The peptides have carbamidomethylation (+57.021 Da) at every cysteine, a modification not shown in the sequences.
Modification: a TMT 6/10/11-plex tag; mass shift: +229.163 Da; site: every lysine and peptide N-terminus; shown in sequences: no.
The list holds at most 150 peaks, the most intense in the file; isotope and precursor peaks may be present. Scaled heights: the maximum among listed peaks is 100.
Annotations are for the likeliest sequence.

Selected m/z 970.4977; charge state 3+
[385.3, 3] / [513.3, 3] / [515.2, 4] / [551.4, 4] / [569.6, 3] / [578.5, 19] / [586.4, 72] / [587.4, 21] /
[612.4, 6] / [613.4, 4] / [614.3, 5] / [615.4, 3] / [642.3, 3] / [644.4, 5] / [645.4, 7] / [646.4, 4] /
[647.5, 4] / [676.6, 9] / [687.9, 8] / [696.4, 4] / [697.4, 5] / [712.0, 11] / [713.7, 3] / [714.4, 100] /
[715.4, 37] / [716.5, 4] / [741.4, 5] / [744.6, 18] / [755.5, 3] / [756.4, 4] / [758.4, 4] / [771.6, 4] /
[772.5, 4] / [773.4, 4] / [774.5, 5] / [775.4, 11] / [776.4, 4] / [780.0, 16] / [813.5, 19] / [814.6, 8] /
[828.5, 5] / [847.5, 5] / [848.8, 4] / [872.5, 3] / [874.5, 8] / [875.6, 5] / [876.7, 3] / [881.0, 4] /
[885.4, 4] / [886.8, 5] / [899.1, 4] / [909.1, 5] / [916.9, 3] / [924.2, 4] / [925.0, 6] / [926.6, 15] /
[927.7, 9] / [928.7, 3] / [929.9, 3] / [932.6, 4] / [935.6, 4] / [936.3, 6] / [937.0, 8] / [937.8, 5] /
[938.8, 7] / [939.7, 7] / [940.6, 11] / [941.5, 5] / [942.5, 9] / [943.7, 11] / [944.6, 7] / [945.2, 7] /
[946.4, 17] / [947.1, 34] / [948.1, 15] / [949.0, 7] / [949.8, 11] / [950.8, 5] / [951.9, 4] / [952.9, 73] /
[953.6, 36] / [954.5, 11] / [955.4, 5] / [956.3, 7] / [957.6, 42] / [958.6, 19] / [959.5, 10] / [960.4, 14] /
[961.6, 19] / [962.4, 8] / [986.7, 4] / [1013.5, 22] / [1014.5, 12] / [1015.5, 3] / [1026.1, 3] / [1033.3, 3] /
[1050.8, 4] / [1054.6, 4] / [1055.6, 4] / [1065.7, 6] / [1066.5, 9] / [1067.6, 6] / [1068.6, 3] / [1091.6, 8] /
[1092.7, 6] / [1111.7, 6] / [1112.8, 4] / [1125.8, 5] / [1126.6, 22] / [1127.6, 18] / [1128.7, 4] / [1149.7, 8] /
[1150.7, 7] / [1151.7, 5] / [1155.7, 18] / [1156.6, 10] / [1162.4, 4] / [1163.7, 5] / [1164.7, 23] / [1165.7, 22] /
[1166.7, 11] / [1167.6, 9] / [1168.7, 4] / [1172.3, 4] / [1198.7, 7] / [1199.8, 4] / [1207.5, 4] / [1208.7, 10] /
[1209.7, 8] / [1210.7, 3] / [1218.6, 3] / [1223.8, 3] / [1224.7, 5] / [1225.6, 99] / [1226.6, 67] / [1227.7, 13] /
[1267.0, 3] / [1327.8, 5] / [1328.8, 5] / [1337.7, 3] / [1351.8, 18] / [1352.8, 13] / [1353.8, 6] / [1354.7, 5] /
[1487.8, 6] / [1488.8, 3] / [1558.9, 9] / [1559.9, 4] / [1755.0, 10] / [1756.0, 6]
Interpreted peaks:
- y(3), 385.3
- y(10)^2+, 578.5
- y(5)-H2O, 645.4
- y(12)^2+, 676.6
- y(13)^2+, 712.0
- b(11)^2+, 744.6
- b(12)^2+, 780.0
- b(5), 847.5
- b(15)^2+, 926.6
- y(8), 961.6
- b(7), 1091.6
- b(7) isotope, 1092.7
- y(10), 1155.7
- y(10) isotope, 1156.6
- y(12), 1351.8
- y(12) isotope, 1352.8
- b(11), 1487.8
- b(11) isotope, 1488.8
- b(12), 1558.9
- b(12) isotope, 1559.9
- b(14), 1755.0
- b(14) isotope, 1756.0
Suggested sequence: EDPIYDEPEGLAPVPPQGLYDLPR (high, 90%)
Mods: only the fixed ones | Calculated mass: 2908.4697 Da | Precursor mass error: +0.5 ppm | Protein match: Docking protein 1 (DOK1, Q99704) | Location: 358-381 | Protein's organism: Homo sapiens | Measured neutral mass: 2908.471 Da

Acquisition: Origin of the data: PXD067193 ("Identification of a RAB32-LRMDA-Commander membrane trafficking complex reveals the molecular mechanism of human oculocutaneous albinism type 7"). Organism of origin: Homo sapiens. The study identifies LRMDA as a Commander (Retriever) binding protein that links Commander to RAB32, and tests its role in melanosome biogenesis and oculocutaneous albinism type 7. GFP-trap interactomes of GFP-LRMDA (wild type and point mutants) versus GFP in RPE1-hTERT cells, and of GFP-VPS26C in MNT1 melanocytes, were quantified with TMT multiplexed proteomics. Peptides were generated by digestion with trypsin. Fragmentation by CID. Fragments were measured at unit resolution, so match them within 0.5 m/z.